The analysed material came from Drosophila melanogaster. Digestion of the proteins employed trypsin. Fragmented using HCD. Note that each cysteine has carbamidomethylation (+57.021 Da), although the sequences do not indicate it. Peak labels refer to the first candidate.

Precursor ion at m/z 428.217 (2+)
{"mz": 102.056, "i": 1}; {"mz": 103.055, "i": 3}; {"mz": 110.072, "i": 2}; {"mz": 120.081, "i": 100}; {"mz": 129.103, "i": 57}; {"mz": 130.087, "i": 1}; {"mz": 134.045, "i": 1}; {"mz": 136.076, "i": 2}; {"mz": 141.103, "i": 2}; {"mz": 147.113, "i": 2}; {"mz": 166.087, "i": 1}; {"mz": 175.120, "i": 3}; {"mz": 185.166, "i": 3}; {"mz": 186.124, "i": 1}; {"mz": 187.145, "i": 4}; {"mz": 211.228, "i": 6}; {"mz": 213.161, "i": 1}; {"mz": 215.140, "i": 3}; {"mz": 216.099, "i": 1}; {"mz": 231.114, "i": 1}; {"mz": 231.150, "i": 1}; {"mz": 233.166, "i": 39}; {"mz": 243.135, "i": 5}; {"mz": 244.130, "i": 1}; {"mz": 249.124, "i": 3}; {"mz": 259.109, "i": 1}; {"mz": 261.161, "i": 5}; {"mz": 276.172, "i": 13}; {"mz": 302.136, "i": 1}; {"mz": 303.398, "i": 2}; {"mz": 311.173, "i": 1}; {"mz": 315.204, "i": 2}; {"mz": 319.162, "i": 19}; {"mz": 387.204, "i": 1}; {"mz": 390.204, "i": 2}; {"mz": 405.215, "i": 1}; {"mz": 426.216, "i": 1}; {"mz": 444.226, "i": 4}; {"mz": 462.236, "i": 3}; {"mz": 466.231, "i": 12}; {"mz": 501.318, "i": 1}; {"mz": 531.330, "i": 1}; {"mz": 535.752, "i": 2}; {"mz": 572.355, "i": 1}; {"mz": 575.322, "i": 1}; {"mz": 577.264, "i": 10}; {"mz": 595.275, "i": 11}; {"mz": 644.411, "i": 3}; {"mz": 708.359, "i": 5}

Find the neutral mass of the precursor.
(m/z − 1.00728) × 2 = 854.419 Da.

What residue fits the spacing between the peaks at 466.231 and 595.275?
The distance between the peaks is 129.044, which fits the residue mass of glutamate (E), 129.043.

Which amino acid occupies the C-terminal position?
D = aspartate.

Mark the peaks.
102.06: imm(E) | 120.08: imm(F) | 134.05: y1 | 186.12: KG internal | 215.14: LE-CO internal | 233.17: a2 | 243.14: LE internal | 261.16: b2 | 276.17: FK internal | 302.14: y3-NH3 | 319.16: y3 | 387.20: EFK-H2O internal | 390.20: b3 | 405.22: EFK internal | 462.24: EFKG internal | 466.23: y4 | 577.26: y5-H2O | 595.28: y5 | 708.36: y6

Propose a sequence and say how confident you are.
- FLEFKGD (98%)